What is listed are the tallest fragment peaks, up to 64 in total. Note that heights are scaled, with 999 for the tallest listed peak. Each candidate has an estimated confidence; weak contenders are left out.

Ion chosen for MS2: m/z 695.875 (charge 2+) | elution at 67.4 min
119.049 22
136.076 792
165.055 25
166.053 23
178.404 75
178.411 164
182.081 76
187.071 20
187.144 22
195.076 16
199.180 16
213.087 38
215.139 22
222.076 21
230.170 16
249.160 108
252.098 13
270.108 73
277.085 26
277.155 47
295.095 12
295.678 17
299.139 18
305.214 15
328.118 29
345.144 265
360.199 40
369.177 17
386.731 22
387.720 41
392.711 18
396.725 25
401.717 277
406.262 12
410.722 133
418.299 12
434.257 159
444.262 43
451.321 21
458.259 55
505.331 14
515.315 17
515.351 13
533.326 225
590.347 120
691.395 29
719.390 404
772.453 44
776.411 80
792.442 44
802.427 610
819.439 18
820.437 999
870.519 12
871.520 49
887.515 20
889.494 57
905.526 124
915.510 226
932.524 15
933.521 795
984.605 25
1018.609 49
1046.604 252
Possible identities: {"(+304.21)-EVGETLLYY": 0.99}
Chemical formula: C59[13C]7H100N10[15N]2O20
Monoisotopic mass: 1389.7352 Da
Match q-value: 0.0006
Organism: Homo sapiens
Cleavage: one end was not made by the enzyme
Residues the ladder does not order: none
Annotated peaks: 136.08 Y immonium, 182.08 y1, 187.07 int GE, 187.14 int TL-CO, 215.14 int TL, 249.16 int LY-CO, 277.16 int LY, 305.21 tag ion, 345.14 y2, 406.26 a1, 434.26 b1, 505.33 a2, 515.32 b2-H2O, 533.33 b2, 590.35 b3, 691.40 a4, 719.39 b4, 792.44 a5, 802.43 b5-H2O, 820.44 b5, 905.53 a6, 915.51 b6-H2O, 933.52 b6, 1018.61 a7, 1046.60 b7

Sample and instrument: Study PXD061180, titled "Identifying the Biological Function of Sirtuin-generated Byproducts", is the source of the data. Organism: Homo sapiens. Recorded for this sample: strain: HCT116; material: cell lysate; extract: soluble fraction after 48-58 °C heat gradient; multiplexed treatments: water control, O-acetyl-ADP-ribose, ADP-ribose, nicotinamide, NAD, AMP (1 mM each). Proteolytic enzyme: trypsin. The peptide ions were fragmented by HCD; the mass spectrometer was Orbitrap Fusion Lumos.